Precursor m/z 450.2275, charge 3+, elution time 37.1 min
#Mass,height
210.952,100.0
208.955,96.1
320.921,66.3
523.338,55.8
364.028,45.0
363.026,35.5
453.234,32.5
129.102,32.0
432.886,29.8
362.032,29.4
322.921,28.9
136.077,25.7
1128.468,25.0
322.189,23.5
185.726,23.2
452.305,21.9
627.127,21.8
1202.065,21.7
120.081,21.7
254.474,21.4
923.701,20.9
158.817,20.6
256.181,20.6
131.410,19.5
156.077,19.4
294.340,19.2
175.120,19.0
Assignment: VRPVAEDEMFR 0.99
PTMs: none; Calculated mass: 1347.6605 Da; Precursor error: +0.1 ppm; Backbone bonds with an ion: 6 of 10; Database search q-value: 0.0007; Neutral mass: 1347.661 Da
Matched peaks:
120.08 b2-NH3 2+
175.12 y1
256.18 b2
322.19 y2
452.31 b4
453.23 y3
523.34 b5

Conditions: Sample origin: Arabidopsis thaliana. The study asks how the Arabidopsis circadian clock keeps a near-24 h period across ambient temperatures, focusing on the clock repressors TOC1 and PRR5 and their temperature-dependent ubiquitination and degradation by the E3 ligase LKP2. Protease used: trypsin. MS instrument: Orbitrap Exploris 480 | fragmentation: HCD.